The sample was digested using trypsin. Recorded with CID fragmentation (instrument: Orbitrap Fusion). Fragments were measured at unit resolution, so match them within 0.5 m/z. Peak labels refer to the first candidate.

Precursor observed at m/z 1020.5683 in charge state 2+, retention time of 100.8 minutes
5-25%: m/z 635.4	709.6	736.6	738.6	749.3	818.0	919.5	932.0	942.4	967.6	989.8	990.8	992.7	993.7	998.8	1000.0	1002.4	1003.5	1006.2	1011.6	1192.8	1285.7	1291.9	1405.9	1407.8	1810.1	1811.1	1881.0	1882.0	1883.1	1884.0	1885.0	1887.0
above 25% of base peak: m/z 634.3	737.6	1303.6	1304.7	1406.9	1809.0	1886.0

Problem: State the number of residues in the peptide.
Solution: A total of 13 residues.

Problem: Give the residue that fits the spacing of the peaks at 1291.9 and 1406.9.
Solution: The distance between the peaks is 115.0, which fits the residue mass of aspartate (D), 115.0.

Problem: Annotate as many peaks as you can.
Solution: y6 (634.3), y6 isotope (635.4), a1 (709.6), b1 (737.6), b1 isotope (738.6), y7 (749.3), y9 (919.5), a3 (992.7), y10-NH3 (1003.5), parent-H2O^2 (1011.6), b5 (1192.8), y12-H2O (1285.7), b6 (1291.9), y12 (1303.6), y12 isotope (1304.7), b7 (1406.9), b7 isotope (1407.8), b11 (1809.0), b11 isotope (1810.1)

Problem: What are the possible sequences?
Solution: (+304.21)-K(+304.21)PWTAVDTSVDGR
Posterior probability: 99%

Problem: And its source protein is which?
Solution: Cation-independent mannose-6-phosphate receptor (IGF2R, P11717), residues 1104 to 1116.

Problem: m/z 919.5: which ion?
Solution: m/z 919.5 is y9: the last 9 residues (AVDTSVDGR), charge 1+.

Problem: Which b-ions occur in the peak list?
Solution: b1, b5, b6, b7 and b11.